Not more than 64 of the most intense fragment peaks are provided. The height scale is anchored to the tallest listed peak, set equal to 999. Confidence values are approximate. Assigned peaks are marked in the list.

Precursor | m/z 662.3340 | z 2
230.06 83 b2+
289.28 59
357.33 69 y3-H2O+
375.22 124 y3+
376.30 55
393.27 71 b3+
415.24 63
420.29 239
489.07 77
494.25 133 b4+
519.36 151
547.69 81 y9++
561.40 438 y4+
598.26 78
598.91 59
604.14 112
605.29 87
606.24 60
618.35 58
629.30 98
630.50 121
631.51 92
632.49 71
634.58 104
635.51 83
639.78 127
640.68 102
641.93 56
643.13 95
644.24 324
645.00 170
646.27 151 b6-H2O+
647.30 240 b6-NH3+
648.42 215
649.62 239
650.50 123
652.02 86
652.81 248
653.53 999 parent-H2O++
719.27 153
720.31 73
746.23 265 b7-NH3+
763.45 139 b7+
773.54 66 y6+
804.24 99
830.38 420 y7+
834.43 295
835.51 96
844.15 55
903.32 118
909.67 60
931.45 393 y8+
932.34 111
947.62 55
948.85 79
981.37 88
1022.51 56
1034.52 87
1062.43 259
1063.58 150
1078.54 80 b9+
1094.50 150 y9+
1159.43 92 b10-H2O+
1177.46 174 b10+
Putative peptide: DNYTGLVWEVK
Reliability: 0.99
Modified residues: none; Calculated mass: 1322.6507 Da; Mass error: +2.1 ppm; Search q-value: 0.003; Measured neutral mass: 1322.653 Da; Order not fixed by the main ion series: D1-N2, L6-V7

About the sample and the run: Species listed for the study: Bathymodiolus thermophilus and Bathymodiolus azoricus. The sample: material: gill tissue. Proteolytic enzyme: trypsin. Fragments were measured at unit resolution, so match them within 0.5 m/z.